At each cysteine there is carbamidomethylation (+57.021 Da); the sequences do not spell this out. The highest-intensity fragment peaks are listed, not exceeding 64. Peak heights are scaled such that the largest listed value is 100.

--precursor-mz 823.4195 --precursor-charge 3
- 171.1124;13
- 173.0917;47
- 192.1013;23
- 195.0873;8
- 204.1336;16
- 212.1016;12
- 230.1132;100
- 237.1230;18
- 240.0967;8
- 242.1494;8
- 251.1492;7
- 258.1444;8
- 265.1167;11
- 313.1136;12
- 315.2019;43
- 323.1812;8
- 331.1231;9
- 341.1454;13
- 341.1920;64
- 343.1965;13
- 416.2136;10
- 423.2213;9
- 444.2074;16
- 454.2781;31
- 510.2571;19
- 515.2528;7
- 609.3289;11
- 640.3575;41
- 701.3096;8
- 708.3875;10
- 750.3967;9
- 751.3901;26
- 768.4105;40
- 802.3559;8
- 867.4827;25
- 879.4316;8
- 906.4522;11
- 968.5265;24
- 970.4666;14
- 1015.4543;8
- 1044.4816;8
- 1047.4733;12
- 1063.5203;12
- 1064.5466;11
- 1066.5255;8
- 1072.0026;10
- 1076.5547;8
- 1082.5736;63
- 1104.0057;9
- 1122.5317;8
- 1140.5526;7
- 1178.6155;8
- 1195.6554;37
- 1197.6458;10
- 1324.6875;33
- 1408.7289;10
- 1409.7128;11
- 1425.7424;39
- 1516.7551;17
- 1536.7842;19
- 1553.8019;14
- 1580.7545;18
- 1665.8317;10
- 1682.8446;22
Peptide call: TAGIADSGIEQTEINTVQWLHGK
Estimated confidence: 0.99
Modified residues: none | Elemental formula: C107H170N30O37 | Bonds covered: 16 of 22 | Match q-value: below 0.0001 | Species: Mytilus edulis
Matched peaks: 204.1336 = y2 +GK; 341.1920 = y3 +H; 454.2781 = y4 +L; 640.3575 = y5 +W; 768.4105 = y6 +Q; 867.4827 = y7 +V; 968.5265 = y8 +T; 1082.5736 = y9 +N; 1195.6554 = y10 +I; 1324.6875 = y11 +E; 1425.7424 = y12 +T; 1553.8019 = y13 +Q; 1682.8446 = y14 +E; 1063.5203 = y19++; 173.0917 = b2 +TA; 230.1132 = b3 +G; 343.1965 = b4 +I; 323.1812 = y3-H2O; 751.3901 = y6-NH3; 1178.6155 = y10-NH3; 1408.7289 = y12-NH3; 1536.7842 = y13-NH3; 1665.8317 = y14-NH3; 212.1016 = b3-H2O; 315.2019 = a4; 171.1124 = GI internal; 195.0873 = HG internal; 242.1494 = AGI internal; 251.1492 = LH internal; 258.1444 = SGI internal; 331.1231 = ADSG internal
Likely also present: YTIDCTHPVEDGIM(ox)DVVSFEK (3+), giving 265.1167 = b2; 423.2213 = y3; 510.2571 = y4; 708.3875 = y6; 1140.5526 = y10; 1580.7545 = y14

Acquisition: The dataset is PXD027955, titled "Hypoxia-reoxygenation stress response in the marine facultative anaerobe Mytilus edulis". The sample comes from Mytilus edulis. The study tests how isolated mitochondria of the blue mussel respond to acute hypoxia-reoxygenation stress (10 min anoxia then 15 min reoxygenation) compared with normoxic controls. Enriched mitochondrial phosphoproteins were analysed by label-free LC-MS/MS in five biological replicates per condition. Conditions of this sample: material: digestive gland mitochondria; extract: phosphoprotein enrichment; treatment: normoxic control. Digestion enzyme: trypsin. For these measurements the instrument was Q Exactive.